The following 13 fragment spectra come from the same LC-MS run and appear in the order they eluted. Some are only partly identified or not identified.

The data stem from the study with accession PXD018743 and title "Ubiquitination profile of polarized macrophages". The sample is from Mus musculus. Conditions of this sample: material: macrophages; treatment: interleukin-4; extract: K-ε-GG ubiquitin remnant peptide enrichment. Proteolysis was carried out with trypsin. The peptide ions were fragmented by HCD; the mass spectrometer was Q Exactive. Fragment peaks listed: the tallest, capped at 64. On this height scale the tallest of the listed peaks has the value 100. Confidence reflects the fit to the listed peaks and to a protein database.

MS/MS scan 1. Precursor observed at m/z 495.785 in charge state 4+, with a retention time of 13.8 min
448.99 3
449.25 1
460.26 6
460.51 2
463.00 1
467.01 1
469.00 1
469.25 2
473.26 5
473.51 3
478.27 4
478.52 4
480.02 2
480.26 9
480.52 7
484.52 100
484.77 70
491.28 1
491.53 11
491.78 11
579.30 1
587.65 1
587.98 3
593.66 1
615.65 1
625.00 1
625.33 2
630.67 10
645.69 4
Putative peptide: unknown

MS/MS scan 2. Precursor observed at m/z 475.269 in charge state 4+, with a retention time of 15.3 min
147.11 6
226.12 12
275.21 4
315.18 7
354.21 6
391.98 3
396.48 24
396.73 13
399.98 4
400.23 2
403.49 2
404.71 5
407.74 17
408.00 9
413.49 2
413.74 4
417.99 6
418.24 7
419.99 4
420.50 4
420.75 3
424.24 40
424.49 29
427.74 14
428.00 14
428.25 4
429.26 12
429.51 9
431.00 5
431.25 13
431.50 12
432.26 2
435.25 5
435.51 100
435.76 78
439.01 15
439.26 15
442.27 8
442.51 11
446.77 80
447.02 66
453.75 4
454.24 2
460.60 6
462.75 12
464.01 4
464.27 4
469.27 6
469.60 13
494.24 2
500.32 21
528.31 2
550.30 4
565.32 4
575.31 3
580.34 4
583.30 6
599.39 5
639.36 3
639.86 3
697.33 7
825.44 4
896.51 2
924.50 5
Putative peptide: unknown

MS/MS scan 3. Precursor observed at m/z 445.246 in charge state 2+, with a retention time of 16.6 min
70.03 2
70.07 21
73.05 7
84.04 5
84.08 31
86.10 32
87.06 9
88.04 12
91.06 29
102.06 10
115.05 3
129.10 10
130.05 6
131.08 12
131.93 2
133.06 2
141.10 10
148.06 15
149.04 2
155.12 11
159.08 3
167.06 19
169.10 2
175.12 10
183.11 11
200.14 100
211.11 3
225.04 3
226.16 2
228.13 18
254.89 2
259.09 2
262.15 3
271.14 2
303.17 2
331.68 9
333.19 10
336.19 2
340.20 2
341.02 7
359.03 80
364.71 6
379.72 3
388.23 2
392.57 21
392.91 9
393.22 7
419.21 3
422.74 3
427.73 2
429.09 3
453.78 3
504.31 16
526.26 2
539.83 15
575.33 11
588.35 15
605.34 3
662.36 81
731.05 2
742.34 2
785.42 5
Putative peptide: NISK[GG]ASR - 95%
Order not fixed by the main ion series: none
Fragment ions: 175.12 is y1 +R | 262.15 is y2 +S | 333.19 is y3 +A | 575.33 is y4 +K[GG] | 662.36 is y5 +S | 331.68 is y5 2+ | 388.23 is y6 2+ +I | 228.13 is b2 +NI | 379.72 is y6-NH3 2+ | 211.11 is b2-NH3 | 87.06 is a1 | 200.14 is a2 | 86.10 is Imm-L/I

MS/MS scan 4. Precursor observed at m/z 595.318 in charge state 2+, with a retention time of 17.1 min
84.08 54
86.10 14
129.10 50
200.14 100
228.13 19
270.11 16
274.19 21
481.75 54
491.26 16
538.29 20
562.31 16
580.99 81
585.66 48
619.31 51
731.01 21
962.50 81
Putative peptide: NITK[GG]QTQSR - 80%
Fragment ions: 491.26 is y4 | 619.31 is y5 +Q | 962.50 is y7 +TK[GG] | 481.75 is y7 2+ | 538.29 is y8 2+ +I | 228.13 is b2 +NI | 200.14 is a2 | 86.10 is Imm-L/I

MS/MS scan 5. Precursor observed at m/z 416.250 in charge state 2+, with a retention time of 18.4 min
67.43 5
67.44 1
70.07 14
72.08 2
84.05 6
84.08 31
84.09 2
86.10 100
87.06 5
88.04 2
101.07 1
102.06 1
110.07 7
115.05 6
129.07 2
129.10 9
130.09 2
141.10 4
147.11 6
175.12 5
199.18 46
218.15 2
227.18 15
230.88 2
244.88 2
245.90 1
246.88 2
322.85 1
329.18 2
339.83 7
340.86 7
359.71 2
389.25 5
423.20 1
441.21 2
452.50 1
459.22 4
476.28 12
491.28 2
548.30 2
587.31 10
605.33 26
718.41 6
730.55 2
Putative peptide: LLESTLR - 80%
Fragment ions: 175.12 is y1 +R | 389.25 is y3 +TL | 476.28 is y4 +S | 605.33 is y5 +E | 718.41 is y6 +L | 359.71 is y6 2+ | 227.18 is b2 +LL | 587.31 is y5-H2O | 199.18 is a2 | 84.05 is Imm-E-H2O | 86.10 is Imm-L/I | 102.06 is Imm-E

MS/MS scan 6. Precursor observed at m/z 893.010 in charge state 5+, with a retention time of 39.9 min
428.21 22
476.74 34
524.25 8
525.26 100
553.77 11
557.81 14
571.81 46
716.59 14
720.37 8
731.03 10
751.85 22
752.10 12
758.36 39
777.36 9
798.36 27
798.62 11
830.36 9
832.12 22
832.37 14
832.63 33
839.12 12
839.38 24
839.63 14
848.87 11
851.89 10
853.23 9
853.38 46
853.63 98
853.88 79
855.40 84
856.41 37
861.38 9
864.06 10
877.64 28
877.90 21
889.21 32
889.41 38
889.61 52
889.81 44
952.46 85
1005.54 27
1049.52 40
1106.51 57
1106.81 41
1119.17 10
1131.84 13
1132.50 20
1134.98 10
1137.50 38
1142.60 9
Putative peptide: unknown

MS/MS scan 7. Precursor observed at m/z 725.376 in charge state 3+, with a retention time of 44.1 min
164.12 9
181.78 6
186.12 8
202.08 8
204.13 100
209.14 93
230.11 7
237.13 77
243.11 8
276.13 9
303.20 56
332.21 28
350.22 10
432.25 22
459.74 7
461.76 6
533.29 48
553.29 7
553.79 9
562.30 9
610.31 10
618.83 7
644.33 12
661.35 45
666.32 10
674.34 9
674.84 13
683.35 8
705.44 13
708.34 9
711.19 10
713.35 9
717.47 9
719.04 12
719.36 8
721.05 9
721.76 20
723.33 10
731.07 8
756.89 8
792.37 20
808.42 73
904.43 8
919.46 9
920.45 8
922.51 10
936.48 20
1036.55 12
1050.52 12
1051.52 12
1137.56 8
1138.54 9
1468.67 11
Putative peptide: not identified

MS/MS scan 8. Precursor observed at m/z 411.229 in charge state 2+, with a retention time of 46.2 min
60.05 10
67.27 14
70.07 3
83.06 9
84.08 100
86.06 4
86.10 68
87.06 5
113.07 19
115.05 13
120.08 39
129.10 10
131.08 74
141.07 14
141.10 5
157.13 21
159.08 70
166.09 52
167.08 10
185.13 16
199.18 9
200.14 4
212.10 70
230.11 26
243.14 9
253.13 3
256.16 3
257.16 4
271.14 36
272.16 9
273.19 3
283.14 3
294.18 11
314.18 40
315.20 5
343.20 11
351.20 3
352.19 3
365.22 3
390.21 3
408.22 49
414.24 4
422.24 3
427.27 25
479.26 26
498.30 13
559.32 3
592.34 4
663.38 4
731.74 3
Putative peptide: TLGAGAFGK - 30%; TGLAGAFGK - 20%
These differ by one swap of neighbours.
Fragment ions (best match): 351.20 is y3 +FGK | 422.24 is y4 +A | 479.26 is y5 +G | 272.16 is b3 +TLG | 343.20 is b4 +A | 129.10 is y1-H2O | 352.19 is y8-NH3 2+ | 315.20 is a4 | 84.08 is Imm-K-NH3 | 86.10 is Imm-L/I | 120.08 is Imm-F

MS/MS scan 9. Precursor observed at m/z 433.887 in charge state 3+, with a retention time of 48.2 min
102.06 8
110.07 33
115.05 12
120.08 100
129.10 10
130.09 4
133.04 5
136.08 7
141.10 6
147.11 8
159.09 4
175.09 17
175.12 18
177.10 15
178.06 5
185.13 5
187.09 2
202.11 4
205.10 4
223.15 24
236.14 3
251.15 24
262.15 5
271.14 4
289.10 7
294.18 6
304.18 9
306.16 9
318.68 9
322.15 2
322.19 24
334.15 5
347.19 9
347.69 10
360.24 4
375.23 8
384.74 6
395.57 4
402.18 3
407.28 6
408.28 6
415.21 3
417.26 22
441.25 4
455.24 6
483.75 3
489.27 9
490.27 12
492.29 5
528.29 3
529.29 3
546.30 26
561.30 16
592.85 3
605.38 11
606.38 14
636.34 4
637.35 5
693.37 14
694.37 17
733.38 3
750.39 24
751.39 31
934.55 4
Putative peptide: FWYK[GG]ADISR - 90%
Species: Mus musculus | Order not fixed by the main ion series: F1-W2, Y3-K4, A5-D6
Fragment ions: 175.12 is y1 +R | 262.15 is y2 +S | 375.23 is y3 +I | 561.30 is y5 +AD | 483.75 is y7 2+ +YK[GG] | 334.15 is b2 +FW | 306.16 is a2 | 120.08 is Imm-F | 136.08 is Imm-Y | 159.09 is Imm-W

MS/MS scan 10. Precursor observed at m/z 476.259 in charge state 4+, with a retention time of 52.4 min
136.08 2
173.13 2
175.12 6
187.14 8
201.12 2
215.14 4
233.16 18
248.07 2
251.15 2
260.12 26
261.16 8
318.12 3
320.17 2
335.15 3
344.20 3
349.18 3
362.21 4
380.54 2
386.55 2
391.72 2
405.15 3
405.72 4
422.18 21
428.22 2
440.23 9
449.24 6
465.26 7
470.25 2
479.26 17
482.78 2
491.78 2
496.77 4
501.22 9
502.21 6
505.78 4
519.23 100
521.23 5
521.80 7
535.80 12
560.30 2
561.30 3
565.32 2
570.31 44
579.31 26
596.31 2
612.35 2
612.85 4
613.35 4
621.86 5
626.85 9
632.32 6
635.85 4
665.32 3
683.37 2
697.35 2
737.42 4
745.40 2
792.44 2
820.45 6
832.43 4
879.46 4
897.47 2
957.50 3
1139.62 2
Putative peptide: no confident match

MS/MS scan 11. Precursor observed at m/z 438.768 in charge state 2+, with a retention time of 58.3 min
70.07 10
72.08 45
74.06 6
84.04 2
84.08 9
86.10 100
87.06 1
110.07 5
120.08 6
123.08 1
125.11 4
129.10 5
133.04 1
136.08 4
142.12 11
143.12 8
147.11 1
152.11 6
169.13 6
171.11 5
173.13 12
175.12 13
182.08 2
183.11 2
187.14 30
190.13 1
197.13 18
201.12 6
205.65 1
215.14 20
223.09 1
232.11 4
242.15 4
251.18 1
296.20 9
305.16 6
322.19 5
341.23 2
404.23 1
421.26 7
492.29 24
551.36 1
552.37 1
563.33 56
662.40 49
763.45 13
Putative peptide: TIVAFGLR - 70%
Fragment ions: 175.12 is y1 +R | 492.29 is y4 +FGL | 563.33 is y5 +A | 662.40 is y6 +V | 215.14 is b2 +TI | 197.13 is b2-H2O | 296.20 is b3-H2O | 74.06 is a1 | 187.14 is a2 | 143.12 is internal VA-CO | 171.11 is internal VA | 72.08 is Imm-V | 86.10 is Imm-L/I | 120.08 is Imm-F

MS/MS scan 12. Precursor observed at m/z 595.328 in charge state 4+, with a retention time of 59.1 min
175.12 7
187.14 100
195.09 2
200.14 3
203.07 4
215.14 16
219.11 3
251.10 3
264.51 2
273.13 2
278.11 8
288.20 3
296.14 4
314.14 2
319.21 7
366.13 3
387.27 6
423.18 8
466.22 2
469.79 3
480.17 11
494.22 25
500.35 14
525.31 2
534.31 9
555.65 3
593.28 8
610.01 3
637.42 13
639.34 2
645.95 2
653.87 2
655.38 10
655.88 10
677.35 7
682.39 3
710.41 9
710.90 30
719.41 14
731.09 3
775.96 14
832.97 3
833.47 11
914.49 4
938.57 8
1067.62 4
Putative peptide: unidentified

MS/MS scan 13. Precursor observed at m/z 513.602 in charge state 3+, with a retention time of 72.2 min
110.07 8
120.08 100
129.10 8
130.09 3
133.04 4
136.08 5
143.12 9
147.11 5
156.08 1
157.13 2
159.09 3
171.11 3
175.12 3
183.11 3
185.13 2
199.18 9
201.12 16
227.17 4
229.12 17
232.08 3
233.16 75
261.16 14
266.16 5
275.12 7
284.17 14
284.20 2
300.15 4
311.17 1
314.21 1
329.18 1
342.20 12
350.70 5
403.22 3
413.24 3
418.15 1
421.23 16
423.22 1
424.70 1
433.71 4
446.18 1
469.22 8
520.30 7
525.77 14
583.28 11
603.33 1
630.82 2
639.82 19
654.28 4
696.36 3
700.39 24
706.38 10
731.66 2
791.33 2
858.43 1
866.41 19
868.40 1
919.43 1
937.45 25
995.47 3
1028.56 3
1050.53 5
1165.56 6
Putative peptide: LFLDC[Carbamidomethyl]LKEFPEK - 55%; LFLDLC[Carbamidomethyl]KEFPEK - 10%
These differ by one swap of neighbours.
Fragment ions (best match): 147.11 is y1 +K | 1050.53 is y8 | 525.77 is y8 2+ | 1165.56 is y9 +D | 583.28 is y9 2+ | 639.82 is y10 2+ +L | 261.16 is b2 +LF | 129.10 is y1-H2O | 130.09 is y1-NH3 | 630.82 is y10-H2O 2+ | 233.16 is a2 | 201.12 is internal LD-CO | 229.12 is internal LD | 120.08 is Imm-F | 133.04 is Imm-C(cam)